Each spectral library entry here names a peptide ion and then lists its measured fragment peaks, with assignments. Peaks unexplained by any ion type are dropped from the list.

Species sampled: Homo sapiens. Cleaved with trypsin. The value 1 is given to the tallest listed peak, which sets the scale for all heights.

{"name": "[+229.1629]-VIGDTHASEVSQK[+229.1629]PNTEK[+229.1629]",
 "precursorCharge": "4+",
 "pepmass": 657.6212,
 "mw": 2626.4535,
 "masses": [209.103, 217.082, 230.170, 239.114, 301.243, 310.151, 329.238, 376.276, 417.737, 426.742, 442.321, 462.261, 496.772, 499.344, 505.777, 561.293, 570.297, 573.355, 587.862, 604.341, 614.371, 619.833, 651.894, 653.118, 653.369, 653.619, 687.424, 695.408, 697.408, 715.419, 744.943, 809.465, 817.460, 852.478, 852.979, 876.491, 888.499, 1007.550],
 "heights": [0.05, 0.06, 1.00, 0.10, 0.19, 0.07, 0.29, 0.13, 0.08, 0.29, 0.13, 0.23, 0.08, 0.08, 0.10, 0.14, 0.12, 0.06, 0.13, 0.07, 0.86, 0.06, 0.03, 0.06, 0.15, 0.12, 0.07, 0.32, 0.12, 0.42, 0.15, 0.08, 0.34, 0.06, 0.39, 0.18, 0.36, 0.06],
 "assignment": ["internal HA", "internal DT", "tag ion", "internal TH", "a1+", "internal THA", "b1+", "y1+", "b6-H2O++", "b6++", "b2+", "b7++", "b8-H2O++", "b3+", "b8++", "b9-H2O++", "b9++", "internal SQK[+229.1629]", "y6++", "b13+++", "b4+", "b10++", "y7++", "prec-H2O++++", "prec-NH3++++", "prec-NH3++++ iso1", "a5+", "y8++", "b5-H2O+", "b5+", "y9++", "y10++", "y5+", "b6+", "y11++", "prec+++", "y12++", "y14++"]}
Estimated confidence: 0.99